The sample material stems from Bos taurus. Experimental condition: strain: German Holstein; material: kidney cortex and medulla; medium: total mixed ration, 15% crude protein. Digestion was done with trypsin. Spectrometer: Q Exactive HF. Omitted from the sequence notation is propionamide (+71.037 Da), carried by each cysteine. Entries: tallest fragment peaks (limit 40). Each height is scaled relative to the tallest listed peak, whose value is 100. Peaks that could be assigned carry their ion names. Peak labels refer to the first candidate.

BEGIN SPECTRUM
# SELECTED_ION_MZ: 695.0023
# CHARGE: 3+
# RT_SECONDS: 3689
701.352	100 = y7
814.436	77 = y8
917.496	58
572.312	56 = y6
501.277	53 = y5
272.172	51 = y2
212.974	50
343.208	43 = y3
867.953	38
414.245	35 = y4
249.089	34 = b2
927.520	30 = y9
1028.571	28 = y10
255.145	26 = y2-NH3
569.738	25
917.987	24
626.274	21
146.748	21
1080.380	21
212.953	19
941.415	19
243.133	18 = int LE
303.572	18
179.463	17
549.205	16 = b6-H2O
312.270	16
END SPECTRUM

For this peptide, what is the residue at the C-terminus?
Arginine, symbol R.

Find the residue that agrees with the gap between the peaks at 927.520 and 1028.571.
Observed difference: 101.051. Matching residue: threonine (T). Residue mass: 101.048.

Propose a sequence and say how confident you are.
1. M(ox)TGGGFGGCTVTLLEASAAPR	99%

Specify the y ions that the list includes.
y2, y3, y4, y5, y6, y7, y8, y9 and y10.

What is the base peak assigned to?
m/z 701.352: y7, the last 7 residues (EASAAPR), charge 1+.